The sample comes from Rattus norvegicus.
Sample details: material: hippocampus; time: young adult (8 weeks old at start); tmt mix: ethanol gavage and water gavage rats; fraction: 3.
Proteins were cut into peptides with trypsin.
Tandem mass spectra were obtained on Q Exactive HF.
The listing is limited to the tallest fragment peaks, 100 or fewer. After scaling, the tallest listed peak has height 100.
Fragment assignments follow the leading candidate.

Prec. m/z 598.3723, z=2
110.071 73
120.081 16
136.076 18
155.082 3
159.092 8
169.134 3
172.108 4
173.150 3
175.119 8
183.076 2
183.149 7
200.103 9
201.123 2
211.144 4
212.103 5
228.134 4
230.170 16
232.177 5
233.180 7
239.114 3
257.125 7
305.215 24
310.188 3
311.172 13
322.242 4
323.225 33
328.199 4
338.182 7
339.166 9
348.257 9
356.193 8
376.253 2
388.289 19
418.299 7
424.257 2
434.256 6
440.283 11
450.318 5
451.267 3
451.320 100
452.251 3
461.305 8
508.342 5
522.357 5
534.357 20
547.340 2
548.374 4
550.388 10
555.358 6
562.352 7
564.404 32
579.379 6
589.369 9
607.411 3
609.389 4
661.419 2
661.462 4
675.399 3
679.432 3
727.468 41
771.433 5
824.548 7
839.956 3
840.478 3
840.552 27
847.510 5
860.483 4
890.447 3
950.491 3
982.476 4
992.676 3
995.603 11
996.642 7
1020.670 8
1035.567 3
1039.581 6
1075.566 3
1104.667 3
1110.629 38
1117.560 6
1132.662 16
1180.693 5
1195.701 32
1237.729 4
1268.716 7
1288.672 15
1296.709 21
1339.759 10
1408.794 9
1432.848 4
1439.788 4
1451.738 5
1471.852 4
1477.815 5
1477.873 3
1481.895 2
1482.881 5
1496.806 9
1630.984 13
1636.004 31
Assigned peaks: 451.320 = y1 +K[TMTpro], 564.404 = y2 +L, 727.468 = y3 +Y, 840.552 = y4 +I, 996.642 = y6 +GV, 200.103 = b2 +QA, 257.125 = b3 +G, 356.193 = b4 +V, 183.076 = b2-NH3, 239.114 = b3-H2O, 338.182 = b4-H2O, 339.166 = b4-NH3, 451.267 = b5-H2O, 452.251 = b5-NH3, 172.108 = a2, 328.199 = a4, 589.369 = precursor-H2O^2+, 228.134 = int. AGV, 136.076 = immonium Y, 305.215 = tag ion
Ranking:
#1 QAGVIYLK[TMTpro] | 0.99
Molecular formula: C50[13C]7H95N11[15N]2O14
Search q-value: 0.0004
Measured neutral mass: 1194.730 Da
Order not fixed by the main ion series: Q1-A2